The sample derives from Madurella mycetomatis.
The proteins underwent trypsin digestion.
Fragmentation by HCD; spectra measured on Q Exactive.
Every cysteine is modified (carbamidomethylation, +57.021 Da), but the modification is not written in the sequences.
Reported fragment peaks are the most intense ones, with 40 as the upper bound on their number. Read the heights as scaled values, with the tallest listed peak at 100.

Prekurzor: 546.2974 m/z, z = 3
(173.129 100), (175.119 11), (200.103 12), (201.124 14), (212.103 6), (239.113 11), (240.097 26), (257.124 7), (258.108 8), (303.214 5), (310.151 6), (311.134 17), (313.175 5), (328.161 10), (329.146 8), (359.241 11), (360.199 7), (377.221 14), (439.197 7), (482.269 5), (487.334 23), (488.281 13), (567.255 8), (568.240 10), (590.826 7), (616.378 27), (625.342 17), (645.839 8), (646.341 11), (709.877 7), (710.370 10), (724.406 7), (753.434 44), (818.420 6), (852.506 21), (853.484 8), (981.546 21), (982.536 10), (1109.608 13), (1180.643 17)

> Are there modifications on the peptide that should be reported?
None.

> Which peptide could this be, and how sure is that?
1. TVQQAQEVHEAIRK [99%]

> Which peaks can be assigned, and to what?
a2 = 173.129 | internal-QA = 200.103 | b2 = 201.124 | internal-QE-H2O = 240.097 | internal-QQ = 257.124 | internal-QE = 258.108 | y2 = 303.214 | internal-AQE-H2O = 311.134 | internal-QQA = 328.161 | internal-AQE = 329.146 | y6^2+ = 377.221 | y8-H2O^2+ = 482.269 | y4 = 487.334 | y10^2+ = 590.826 | y5 = 616.378 | y11-NH3^2+ = 646.341 | y12-H2O^2+ = 709.877 | y12-NH3^2+ = 710.370 | y6 = 753.434 | y7 = 852.506 | y8 = 981.546 | y9 = 1109.608 | y10 = 1180.643

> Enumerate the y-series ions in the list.
y2, y4, y5, y6, y7, y8, y9 and y10.

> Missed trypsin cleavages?
1 left uncut: after R13.